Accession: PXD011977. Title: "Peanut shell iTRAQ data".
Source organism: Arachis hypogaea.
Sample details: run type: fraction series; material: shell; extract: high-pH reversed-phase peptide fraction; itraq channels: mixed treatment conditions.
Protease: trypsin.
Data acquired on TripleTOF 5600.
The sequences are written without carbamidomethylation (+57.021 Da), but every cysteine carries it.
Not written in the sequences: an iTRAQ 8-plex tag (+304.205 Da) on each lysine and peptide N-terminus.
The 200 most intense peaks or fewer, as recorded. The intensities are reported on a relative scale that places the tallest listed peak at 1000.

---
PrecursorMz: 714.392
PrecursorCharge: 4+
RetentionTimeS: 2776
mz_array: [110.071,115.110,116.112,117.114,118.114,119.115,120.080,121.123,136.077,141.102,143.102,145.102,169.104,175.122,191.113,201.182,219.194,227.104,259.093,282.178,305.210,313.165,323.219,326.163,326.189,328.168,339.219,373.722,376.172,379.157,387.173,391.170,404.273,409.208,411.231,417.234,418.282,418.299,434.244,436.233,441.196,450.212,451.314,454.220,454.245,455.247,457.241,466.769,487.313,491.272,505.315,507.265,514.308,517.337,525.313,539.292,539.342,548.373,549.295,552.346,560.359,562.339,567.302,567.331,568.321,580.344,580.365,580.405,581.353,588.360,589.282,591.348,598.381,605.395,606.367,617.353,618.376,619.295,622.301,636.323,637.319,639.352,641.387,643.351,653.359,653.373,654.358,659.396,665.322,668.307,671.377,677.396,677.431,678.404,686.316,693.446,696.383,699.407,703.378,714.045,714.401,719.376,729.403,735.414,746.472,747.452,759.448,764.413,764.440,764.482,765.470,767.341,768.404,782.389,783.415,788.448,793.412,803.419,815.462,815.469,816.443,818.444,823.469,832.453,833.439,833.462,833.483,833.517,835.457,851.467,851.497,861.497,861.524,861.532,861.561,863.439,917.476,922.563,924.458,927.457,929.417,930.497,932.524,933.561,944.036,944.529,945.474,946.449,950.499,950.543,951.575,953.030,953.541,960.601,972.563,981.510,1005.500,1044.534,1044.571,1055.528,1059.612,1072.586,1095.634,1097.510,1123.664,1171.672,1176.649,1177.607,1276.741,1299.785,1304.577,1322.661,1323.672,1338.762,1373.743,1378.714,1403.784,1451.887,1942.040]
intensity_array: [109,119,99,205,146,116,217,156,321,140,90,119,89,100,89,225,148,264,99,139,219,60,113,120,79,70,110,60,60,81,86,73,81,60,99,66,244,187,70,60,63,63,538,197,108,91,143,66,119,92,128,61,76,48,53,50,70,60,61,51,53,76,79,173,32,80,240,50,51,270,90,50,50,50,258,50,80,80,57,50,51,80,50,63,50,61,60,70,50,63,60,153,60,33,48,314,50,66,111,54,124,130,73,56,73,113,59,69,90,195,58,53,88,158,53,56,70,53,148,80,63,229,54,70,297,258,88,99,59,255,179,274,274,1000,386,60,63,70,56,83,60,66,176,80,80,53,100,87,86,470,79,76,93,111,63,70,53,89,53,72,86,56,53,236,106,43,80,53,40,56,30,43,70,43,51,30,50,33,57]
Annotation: y5 (861.532), y1 (451.314), b7 (950.543), Imm-Y (136.077), y3 (693.446), b3-H2O (588.360), b3 (606.367), b6-H2O (833.462), b6 (851.467), y2 (580.365), intact tag (305.210), reporter ion (117.114), y4 (764.482), b1 (418.299), b7-H2O (932.524), reporter ion (118.114), internal-QLSQ (457.241), internal-PAL (282.178), prec^4 (714.401), b2-H2O (487.313), reporter ion (115.110), reporter ion (119.115), y4-NH3 (747.452), y6 (960.601), y7 (1123.664), reporter ion (116.112), b5 (764.440), y14-H2O^2 (944.036), b9 (1176.649), y7^2 (562.339), y14^2 (953.030), y4-H2O (746.472), b4-H2O (659.396), y8-H2O^2 (617.353), b11 (1403.784), y9 (1338.762)
Peptide: LSTASSVPEVQLSQYVPALEK, confident, 99%
Modifications: only the fixed ones
Theoretical neutral mass: 2853.5949 Da
Bond coverage: 15 of 20
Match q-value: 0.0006
Source protein: Eukaryotic translation initiation factor 3 subunit A (Ahy_B06g081995, A0A444YMJ1)
Position in protein: 428-448
Protein's organism: Arachis hypogaea
Measured neutral mass: 2853.539 Da
Residues the ladder does not order: S2-T3, A4-S5, P8-E9, V10-Q11, S13-Q14